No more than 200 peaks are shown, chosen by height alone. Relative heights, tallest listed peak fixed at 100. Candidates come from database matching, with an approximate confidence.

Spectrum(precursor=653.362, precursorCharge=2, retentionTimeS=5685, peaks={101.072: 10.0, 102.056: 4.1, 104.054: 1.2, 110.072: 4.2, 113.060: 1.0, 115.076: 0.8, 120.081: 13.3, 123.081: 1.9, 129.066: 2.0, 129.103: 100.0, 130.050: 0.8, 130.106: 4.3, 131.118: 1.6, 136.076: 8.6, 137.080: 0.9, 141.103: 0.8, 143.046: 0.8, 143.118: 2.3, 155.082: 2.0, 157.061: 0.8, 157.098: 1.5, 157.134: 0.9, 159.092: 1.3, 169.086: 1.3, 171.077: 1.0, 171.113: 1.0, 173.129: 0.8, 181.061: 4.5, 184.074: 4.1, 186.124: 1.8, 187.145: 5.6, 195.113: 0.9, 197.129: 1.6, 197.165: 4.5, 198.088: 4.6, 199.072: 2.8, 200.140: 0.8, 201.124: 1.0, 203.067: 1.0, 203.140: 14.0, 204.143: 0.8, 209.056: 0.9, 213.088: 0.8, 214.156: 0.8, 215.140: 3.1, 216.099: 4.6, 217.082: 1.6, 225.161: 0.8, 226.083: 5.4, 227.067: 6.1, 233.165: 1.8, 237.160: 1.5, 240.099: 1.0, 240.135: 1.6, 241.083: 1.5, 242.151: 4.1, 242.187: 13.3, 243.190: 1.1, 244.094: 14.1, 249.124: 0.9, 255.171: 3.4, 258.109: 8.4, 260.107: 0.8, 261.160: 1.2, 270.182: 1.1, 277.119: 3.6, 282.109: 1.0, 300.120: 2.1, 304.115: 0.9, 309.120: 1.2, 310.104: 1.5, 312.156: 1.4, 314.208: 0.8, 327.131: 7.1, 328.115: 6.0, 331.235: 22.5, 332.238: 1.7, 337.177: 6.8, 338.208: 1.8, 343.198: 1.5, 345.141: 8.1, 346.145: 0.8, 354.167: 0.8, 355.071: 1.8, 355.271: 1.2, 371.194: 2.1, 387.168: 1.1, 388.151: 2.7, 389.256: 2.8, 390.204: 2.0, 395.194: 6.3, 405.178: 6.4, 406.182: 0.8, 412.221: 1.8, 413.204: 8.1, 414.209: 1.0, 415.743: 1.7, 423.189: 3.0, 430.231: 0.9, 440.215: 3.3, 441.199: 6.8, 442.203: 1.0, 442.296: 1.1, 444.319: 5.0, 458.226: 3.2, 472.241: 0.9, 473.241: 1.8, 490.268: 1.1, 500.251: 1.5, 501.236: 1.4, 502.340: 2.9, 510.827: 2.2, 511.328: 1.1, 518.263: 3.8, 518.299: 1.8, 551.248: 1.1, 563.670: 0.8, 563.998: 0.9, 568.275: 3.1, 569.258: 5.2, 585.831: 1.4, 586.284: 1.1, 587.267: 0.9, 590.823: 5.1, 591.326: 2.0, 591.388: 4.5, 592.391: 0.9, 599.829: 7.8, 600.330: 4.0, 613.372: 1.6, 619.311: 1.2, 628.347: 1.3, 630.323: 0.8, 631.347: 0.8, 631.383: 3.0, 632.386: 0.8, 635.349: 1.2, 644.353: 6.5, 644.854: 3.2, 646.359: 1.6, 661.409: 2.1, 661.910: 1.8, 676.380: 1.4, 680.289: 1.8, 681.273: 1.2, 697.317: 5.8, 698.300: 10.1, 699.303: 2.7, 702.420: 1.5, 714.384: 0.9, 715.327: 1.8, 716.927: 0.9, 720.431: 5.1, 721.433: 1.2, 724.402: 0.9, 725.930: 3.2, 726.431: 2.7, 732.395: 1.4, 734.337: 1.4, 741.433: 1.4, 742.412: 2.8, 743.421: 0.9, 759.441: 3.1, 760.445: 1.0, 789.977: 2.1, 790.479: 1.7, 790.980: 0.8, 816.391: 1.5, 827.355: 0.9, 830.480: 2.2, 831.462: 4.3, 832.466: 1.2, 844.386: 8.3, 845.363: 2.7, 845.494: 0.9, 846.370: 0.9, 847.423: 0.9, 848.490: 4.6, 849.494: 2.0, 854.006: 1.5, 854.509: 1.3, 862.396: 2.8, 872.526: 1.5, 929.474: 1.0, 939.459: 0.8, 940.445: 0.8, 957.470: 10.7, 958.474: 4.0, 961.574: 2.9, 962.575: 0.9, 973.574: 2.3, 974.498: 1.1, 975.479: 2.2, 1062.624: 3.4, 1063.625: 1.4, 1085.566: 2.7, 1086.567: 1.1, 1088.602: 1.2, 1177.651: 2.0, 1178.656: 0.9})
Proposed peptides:
* QDTLQEFLKLA | 0.99
Modified residues: none; Formula: C59H96N14O19; Monoisotopic mass: 1304.6976 Da; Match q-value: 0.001; Organism: Mus musculus; Residues the ladder does not order: L10-A11
Fragment ions: 101.072 a(1), 102.056 imm. E, 120.081 imm. F, 187.145 internal-TL-CO, 197.129 internal-TL-H2O, 199.072 internal-DT-H2O, 203.140 y(2), 204.143 y(2) isotope, 214.156 internal-LQ-CO, 215.140 internal-TL, 216.099 a(2), 217.082 internal-DT, 226.083 b(2)-H2O, 227.067 b(2)-NH3, 233.165 internal-FL-CO, 240.099 internal-QE-H2O, 242.151 internal-LQ, 242.187 internal-LK, 243.190 internal-LK isotope, 244.094 b(2), 249.124 internal-EF-CO, 258.109 internal-QE, 261.160 internal-FL, 277.119 internal-EF, 314.208 y(3)-NH3, 327.131 b(3)-H2O, 328.115 b(3)-NH3, 331.235 y(3), 332.238 y(3) isotope, 343.198 internal-TLQ, 345.141 b(3), 346.145 b(3) isotope, 355.271 internal-LKL, 371.194 internal-LQE, 387.168 internal-QEF-H2O, 389.256 internal-FLK, 390.204 internal-EFL, 405.178 internal-QEF, 406.182 internal-QEF isotope, 415.743 y(7)-H2O(2+), 430.231 a(4), 440.215 b(4)-H2O, 441.199 b(4)-NH3, 442.203 b(4)-NH3 isotope, 444.319 y(4), 458.226 b(4), 472.241 internal-TLQE, 502.340 internal-FLKL, 518.263 internal-LQEF, 518.299 internal-EFLK, 568.275 b(5)-H2O, 569.258 b(5)-NH3, 586.284 b(5), 591.388 y(5), 592.391 y(5) isotope, 599.829 b(10)-H2O(2+), 600.330 b(10)-H2O(2+) isotope, 644.353 p-H2O(2+), 644.854 p-H2O(2+) isotope, 697.317 b(6)-H2O, 698.300 b(6)-NH3, 699.303 b(6)-NH3 isotope, 702.420 y(6)-H2O, 715.327 b(6), 720.431 y(6), 721.433 y(6) isotope, 830.480 y(7)-H2O, 831.462 y(7)-NH3, 832.466 y(7)-NH3 isotope, 844.386 b(7)-H2O, 845.363 b(7)-NH3, 846.370 b(7)-NH3 isotope, 848.490 y(7), 849.494 y(7) isotope, 862.396 b(7), 957.470 b(8)-H2O, 958.474 b(8)-H2O isotope, 961.574 y(8), 962.575 y(8) isotope, 975.479 b(8), 1062.624 y(9), 1063.625 y(9) isotope, 1085.566 b(9)-H2O, 1086.567 b(9)-H2O isotope, 1177.651 y(10), 1178.656 y(10) isotope

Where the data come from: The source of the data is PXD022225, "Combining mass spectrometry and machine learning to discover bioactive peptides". The sample was sourced from Mus musculus. The peptides were measured without protease digestion. Tandem mass spectra were obtained by HCD.